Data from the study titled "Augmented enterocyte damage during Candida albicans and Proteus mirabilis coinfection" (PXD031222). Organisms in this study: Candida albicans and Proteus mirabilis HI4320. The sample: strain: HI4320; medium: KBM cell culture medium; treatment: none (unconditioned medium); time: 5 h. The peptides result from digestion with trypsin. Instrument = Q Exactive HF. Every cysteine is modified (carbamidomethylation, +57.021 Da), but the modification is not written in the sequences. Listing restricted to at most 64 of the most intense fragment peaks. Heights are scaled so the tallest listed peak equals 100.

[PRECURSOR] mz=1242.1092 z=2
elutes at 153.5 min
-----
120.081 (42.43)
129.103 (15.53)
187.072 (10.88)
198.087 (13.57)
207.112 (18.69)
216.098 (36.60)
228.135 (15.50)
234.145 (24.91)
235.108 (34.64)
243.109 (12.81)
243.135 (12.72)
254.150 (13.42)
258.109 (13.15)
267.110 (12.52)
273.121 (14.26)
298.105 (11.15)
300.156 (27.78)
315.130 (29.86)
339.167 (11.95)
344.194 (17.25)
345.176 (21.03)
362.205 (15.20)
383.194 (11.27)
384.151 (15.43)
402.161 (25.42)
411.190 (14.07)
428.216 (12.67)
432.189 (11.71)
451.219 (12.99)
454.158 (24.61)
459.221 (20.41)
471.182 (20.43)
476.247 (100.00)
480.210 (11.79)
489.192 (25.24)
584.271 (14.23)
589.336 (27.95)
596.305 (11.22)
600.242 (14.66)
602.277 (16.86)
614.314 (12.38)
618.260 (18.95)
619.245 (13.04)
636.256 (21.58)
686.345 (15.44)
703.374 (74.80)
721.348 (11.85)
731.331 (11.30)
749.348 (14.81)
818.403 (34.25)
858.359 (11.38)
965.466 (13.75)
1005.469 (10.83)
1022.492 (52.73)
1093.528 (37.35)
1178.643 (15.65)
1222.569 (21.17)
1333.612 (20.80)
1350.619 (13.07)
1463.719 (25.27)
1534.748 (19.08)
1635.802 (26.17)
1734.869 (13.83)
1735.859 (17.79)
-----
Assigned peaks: 120.081 = imm(F); 129.103 = y1-H2O; 187.072 = internal GE; 198.087 = internal SQ-H2O; 207.112 = a2; 216.098 = internal SQ; 228.135 = internal NI; 234.145 = y2; 235.108 = b2; 243.109 = internal NQ; 243.135 = internal EI; 258.109 = internal QE; 273.121 = internal SQG; 300.156 = internal GEI; 315.130 = internal QGE; 344.194 = y3-H2O; 345.176 = y3-NH3; 362.205 = y3; 402.161 = internal SQGE; 428.216 = internal QGEI; 432.189 = b4-H2O; 459.221 = y4-NH3; 476.247 = y4; 589.336 = y5; 686.345 = y6-NH3; 703.374 = y6; 721.348 = a7; 731.331 = b7-H2O; 749.348 = b7; 818.403 = y7; 965.466 = y8; 1005.469 = y9-NH3; 1022.492 = y9; 1093.528 = y10; 1222.569 = y11; 1333.612 = y12-NH3; 1350.619 = y12; 1463.719 = y13; 1534.748 = y14; 1635.802 = y15; 1734.869 = y16; 1735.859 = y16 13C
Match: FSSQGEIVTALQEAGFDNINQSK [high]
PTMs: none; Bonds covered: 16 of 22; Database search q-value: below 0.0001; Protein: Arginine repressor (argR, B4F2A0); Location: 23-45; Measured neutral mass: 2482.204 Da